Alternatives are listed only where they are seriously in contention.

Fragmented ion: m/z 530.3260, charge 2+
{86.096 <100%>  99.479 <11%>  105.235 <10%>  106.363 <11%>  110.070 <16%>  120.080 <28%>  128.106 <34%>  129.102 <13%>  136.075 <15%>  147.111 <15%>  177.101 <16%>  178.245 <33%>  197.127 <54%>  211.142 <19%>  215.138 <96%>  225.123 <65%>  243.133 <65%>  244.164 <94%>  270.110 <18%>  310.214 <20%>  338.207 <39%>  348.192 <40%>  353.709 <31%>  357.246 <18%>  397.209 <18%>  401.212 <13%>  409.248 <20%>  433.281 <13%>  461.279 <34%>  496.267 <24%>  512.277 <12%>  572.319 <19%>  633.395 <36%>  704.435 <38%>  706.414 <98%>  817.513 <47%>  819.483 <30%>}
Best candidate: EILAYIIPK
Reliability: 0.99
Alternative assignments: none close
Modified residues: none
Formula: C52H86N10O13
Error: -0.1 ppm
Matched intensity: 57%
Precursor neutral mass: 1058.637 Da
Ion assignments: immonium L/I 86.096; y1-H2O 129.102; immonium Y 136.075; y1 147.111; internal-IP 211.142; a2 215.138; b2-H2O 225.123; b2 243.133; y2 244.164; b3-H2O 338.207; internal-LAY 348.192; y3 357.246; b4-H2O 409.248; y5 633.395; y6 704.435; y7 817.513

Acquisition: The sample: organism: Saccharomyces cerevisiae. Protease used: trypsin. Fragmentation method: HCD.